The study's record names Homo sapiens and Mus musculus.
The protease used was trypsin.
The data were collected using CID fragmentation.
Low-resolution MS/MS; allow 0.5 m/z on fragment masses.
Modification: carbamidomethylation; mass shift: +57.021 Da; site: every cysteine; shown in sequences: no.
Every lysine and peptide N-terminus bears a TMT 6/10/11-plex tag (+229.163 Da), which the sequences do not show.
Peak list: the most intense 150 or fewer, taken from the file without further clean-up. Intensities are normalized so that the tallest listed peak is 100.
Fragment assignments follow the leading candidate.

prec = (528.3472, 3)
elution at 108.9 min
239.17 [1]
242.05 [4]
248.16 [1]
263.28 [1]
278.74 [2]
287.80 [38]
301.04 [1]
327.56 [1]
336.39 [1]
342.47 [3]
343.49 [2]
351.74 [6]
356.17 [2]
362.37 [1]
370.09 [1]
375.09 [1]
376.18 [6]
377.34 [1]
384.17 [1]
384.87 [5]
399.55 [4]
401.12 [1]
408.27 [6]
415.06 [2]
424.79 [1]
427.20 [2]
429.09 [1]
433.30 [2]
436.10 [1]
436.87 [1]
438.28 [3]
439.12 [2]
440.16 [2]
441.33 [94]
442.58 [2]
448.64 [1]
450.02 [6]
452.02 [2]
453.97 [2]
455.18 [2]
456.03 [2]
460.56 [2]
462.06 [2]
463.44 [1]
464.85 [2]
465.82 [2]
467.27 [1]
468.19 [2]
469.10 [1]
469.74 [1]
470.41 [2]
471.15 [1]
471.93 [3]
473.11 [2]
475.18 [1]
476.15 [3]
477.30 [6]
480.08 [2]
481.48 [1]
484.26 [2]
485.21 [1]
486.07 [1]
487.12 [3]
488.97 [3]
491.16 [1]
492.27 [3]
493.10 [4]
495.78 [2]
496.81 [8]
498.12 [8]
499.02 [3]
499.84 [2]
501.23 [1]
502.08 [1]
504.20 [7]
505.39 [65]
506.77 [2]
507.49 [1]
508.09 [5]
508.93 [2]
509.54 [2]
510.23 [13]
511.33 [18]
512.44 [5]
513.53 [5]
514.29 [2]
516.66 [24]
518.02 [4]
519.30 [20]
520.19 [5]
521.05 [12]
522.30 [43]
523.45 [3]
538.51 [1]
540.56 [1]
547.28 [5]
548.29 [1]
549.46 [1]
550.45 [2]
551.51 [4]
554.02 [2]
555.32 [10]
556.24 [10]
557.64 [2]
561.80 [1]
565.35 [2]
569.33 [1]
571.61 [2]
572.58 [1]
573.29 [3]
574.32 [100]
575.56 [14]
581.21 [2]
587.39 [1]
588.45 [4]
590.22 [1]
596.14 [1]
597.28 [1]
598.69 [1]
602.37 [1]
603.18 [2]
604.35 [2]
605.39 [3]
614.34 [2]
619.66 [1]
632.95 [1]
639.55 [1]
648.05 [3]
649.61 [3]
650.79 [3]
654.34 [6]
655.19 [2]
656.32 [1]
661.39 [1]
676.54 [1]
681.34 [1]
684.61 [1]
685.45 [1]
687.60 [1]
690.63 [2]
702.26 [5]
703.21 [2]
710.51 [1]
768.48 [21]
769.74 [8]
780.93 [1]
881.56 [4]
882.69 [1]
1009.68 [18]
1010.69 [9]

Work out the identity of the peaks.
y2 (477.30), y3 (574.32), y3++ (287.80), y5++ (408.27), b3 (555.32), b4 (654.34), b5 (768.48), b6 (881.56), b6++ (441.33), b7 (1009.68), b7++ (505.39), b9++ (604.35), b7-H2O++ or b7-NH3++ (496.81), precursor-H2O+++ (522.30), b4 isotope (655.19), b6 isotope (882.69), b7 isotope (1010.69)

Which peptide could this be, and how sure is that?
LVIVNLQPTK (confidence 99%)

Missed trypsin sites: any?
Zero.